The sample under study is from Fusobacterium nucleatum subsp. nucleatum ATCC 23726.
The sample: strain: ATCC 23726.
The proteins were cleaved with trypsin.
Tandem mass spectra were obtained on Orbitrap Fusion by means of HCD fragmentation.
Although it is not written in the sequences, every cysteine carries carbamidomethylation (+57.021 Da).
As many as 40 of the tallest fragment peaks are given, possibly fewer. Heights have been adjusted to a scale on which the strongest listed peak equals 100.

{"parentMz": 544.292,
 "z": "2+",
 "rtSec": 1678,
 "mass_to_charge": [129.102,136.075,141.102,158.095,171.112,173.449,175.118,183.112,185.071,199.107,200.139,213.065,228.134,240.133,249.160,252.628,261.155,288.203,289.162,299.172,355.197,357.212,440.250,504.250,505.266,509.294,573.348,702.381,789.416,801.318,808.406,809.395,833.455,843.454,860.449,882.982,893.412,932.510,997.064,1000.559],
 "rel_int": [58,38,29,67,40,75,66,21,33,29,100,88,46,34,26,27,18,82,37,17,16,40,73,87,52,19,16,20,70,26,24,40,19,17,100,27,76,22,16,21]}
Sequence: NLASGLEDIR
ID confidence: almost certain
Theoretical neutral mass: 1086.5669 Da
Bonds covered: 5 of 9
Order not shown by the fragments: N1-L2, G5-D8
Peak labels:
y1	175.118
y2	288.203
y6	702.381
y7	789.416
y8	860.449
b2	228.134
b3	299.172
y1-NH3	158.095
a2	200.139